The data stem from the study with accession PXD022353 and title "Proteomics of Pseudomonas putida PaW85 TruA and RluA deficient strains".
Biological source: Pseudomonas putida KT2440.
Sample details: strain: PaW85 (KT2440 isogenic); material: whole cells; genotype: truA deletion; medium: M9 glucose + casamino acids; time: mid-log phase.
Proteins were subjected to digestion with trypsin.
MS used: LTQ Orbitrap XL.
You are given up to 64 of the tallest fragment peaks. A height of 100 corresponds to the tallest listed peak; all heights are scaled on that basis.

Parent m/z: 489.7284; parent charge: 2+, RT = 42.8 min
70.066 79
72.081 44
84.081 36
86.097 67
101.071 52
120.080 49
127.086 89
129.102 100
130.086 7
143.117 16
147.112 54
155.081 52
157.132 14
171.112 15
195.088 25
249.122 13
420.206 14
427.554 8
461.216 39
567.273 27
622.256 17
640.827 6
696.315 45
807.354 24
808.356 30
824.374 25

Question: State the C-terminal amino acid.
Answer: K, that is, lysine.

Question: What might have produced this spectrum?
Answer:
1) GPQEFSGEK | near certain

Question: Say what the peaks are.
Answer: y1 (147.112) | y4 (420.206) | y5 (567.273) | y6 (696.315) | y7 (824.374) | y8^2+ (461.216) | b2 (155.081) | y1-H2O (129.102) | y1-NH3 (130.086) | y7-NH3 (807.354) | a2 (127.086) | imm. P (70.066) | imm. K-NH3 (84.081) | imm. Q (101.071) | imm. F (120.080)